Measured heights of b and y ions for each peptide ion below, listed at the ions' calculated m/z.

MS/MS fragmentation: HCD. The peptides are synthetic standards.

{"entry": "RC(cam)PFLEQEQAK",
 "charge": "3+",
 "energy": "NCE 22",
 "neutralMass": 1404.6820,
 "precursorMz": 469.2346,
 "peaks": [[147.113, 5, "y1"], [207.600, 6, "b3^2"], [218.150, 7, "y2"], [281.134, 23, "b4^2"], [302.158, 7, "y5^2"], [317.139, 17, "b2"], [337.676, 13, "b5^2"], [346.208, 6, "y3"], [366.680, 6, "y6^2"], [402.197, 14, "b6^2"], [423.222, 8, "y7^2"], [466.226, 2, "b7^2"], [475.251, 21, "y4"], [530.748, 3, "b8^2"], [561.260, 100, "b4"], [594.777, 1, "b9^2"], [603.310, 51, "y5"], [630.296, 2, "b10^2"], [674.344, 50, "b5"], [732.352, 65, "y6"], [803.387, 11, "b6"], [845.436, 15, "y7"], [931.445, 2, "b7"]]}

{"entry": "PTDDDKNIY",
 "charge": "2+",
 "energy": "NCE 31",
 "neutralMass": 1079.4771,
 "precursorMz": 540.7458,
 "peaks": [[182.081, 100, "y1"], [199.108, 59, "b2"], [295.165, 31, "y2"], [314.135, 17, "b3"], [336.645, 9, "b6^2"], [393.667, 42, "b7^2"], [409.208, 3, "y3"], [429.162, 24, "b4"], [441.696, 44, "y7^2"], [450.209, 62, "b8^2"], [537.303, 9, "y4"], [544.189, 32, "b5"], [652.330, 11, "y5"], [672.284, 75, "b6"], [767.357, 12, "y6"], [786.326, 47, "b7"], [882.384, 33, "y7"], [983.432, 41, "y8"]]}

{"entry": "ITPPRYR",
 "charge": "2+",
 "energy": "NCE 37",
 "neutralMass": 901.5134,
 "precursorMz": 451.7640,
 "peaks": [[175.119, 21, "y1"], [215.139, 9, "b2"], [296.172, 12, "y4^2"], [338.182, 6, "y2"], [344.698, 100, "y5^2"], [395.222, 21, "y6^2"], [494.283, 2, "y3"], [565.346, 2, "b5"], [591.336, 19, "y4"], [688.389, 39, "y5"], [789.437, 5, "y6"]]}

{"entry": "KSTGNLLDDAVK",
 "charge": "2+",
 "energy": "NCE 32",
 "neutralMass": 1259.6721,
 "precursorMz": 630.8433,
 "peaks": [[147.113, 70, "y1"], [216.134, 15, "b2"], [246.181, 26, "y2"], [317.182, 5, "b3"], [317.218, 29, "y3"], [357.711, 2, "b7^2"], [374.203, 2, "b4"], [432.245, 39, "y4"], [472.738, 10, "b9^2"], [488.246, 7, "b5"], [508.256, 5, "b10^2"], [547.272, 26, "y5"], [557.791, 1, "b11^2"], [601.330, 15, "b6"], [660.356, 37, "y6"], [714.414, 14, "b7"], [773.440, 18, "y7"], [829.441, 29, "b8"], [887.483, 13, "y8"], [944.468, 68, "b9"], [1015.505, 52, "b10"], [1045.552, 60, "y10"], [1114.574, 45, "b11"], [1132.584, 100, "y11"]]}

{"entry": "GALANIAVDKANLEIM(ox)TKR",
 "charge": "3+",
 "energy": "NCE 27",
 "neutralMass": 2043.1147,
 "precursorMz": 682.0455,
 "peaks": [[129.066, 3, "b2"], [175.119, 5, "y1"], [242.150, 40, "b3"], [313.187, 13, "b4"], [332.694, 3, "y5^2"], [397.215, 1, "y6^2"], [404.262, 3, "y3"], [427.230, 8, "b5"], [453.758, 2, "y7^2"], [510.779, 2, "y8^2"], [540.314, 9, "b6"], [546.298, 2, "y9^2"], [551.297, 5, "y4"], [610.345, 10, "y10^2"], [611.351, 2, "b7"], [664.381, 9, "y5"], [667.858, 14, "y11^2"], [717.393, 25, "y12^2"], [752.911, 100, "y13^2"], [793.424, 9, "y6"], [809.453, 33, "y14^2"], [866.475, 62, "y15^2"], [901.993, 47, "y16^2"], [906.508, 4, "y7"], [958.535, 8, "y17^2"], [1020.551, 6, "y8"], [1091.588, 6, "y9"], [1138.621, 1, "b12"], [1219.683, 2, "y10"], [1334.710, 2, "y11"]]}

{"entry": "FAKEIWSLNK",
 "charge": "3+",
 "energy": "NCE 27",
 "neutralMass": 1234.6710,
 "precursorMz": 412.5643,
 "peaks": [[147.113, 10, "y1"], [219.113, 8, "b2"], [231.140, 5, "y4^2"], [261.156, 42, "y2"], [295.171, 1, "b5^2"], [324.179, 5, "y5^2"], [347.208, 5, "b3"], [374.240, 13, "y3"], [388.211, 6, "b6^2"], [431.727, 1, "b7^2"], [461.272, 100, "y4"], [476.250, 27, "b4"], [509.290, 14, "y8^2"], [544.809, 29, "y9^2"], [589.334, 36, "b5"], [647.351, 29, "y5"], [760.435, 7, "y6"], [775.414, 3, "b6"], [889.478, 12, "y7"]]}

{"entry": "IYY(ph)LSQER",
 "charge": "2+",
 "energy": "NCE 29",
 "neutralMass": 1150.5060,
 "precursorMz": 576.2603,
 "peaks": [[175.119, 5, "y1"], [277.155, 17, "b2"], [304.162, 4, "y2"], [432.220, 6, "y3"], [519.252, 26, "y4"], [519.718, 60, "y7^2"], [520.184, 24, "b3"], [632.336, 39, "y5"], [875.366, 100, "y6"], [1038.429, 43, "y7"]]}

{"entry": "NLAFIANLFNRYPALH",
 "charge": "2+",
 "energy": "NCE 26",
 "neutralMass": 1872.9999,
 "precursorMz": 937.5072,
 "peaks": [[156.077, 100, "y1"], [228.134, 33, "b2"], [269.161, 28, "y2"], [299.171, 46, "b3"], [340.198, 3, "y3"], [437.251, 67, "y4"], [446.240, 45, "b4"], [559.324, 15, "b5"], [600.314, 13, "y5"], [630.361, 9, "b6"], [637.854, 11, "b11^2"], [658.349, 6, "y11^2"], [714.891, 9, "y12^2"], [719.385, 5, "b12^2"], [744.404, 5, "b7"], [756.415, 9, "y6"], [767.912, 3, "b13^2"], [788.425, 19, "y13^2"], [803.430, 10, "b14^2"], [823.944, 27, "y14^2"], [857.488, 10, "b8"], [859.972, 5, "b15^2"], [870.458, 14, "y7"], [880.486, 5, "y15^2"], [1004.556, 2, "b9"], [1017.526, 24, "y8"], [1118.599, 2, "b10"], [1130.611, 9, "y9"], [1244.653, 18, "y10"], [1274.700, 8, "b11"], [1315.691, 31, "y11"], [1428.775, 13, "y12"], [1437.764, 27, "b12"], [1575.843, 8, "y13"], [1605.854, 9, "b14"], [1646.880, 3, "y14"], [1718.938, 32, "b15"]]}

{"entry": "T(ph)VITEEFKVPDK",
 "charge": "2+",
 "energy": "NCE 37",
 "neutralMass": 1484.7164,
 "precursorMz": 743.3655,
 "peaks": [[147.113, 25, "y1"], [262.140, 16, "y2"], [281.090, 8, "b2"], [359.193, 100, "y3"], [458.261, 24, "y4"], [496.258, 4, "y8^2"], [546.782, 8, "y9^2"], [586.356, 11, "y5"], [603.324, 3, "y10^2"], [733.424, 12, "y6"], [862.467, 14, "y7"], [991.509, 14, "y8"], [1092.557, 35, "y9"], [1205.641, 12, "y10"]]}

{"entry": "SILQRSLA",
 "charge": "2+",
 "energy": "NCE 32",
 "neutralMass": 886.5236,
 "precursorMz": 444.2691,
 "peaks": [[201.123, 18, "b2"], [203.139, 2, "y2"], [299.687, 1, "b5^2"], [344.211, 3, "y6^2"], [446.272, 8, "y4"], [574.331, 31, "y5"], [598.367, 7, "b5"], [685.399, 5, "b6"], [687.415, 100, "y6"], [798.483, 1, "b7"]]}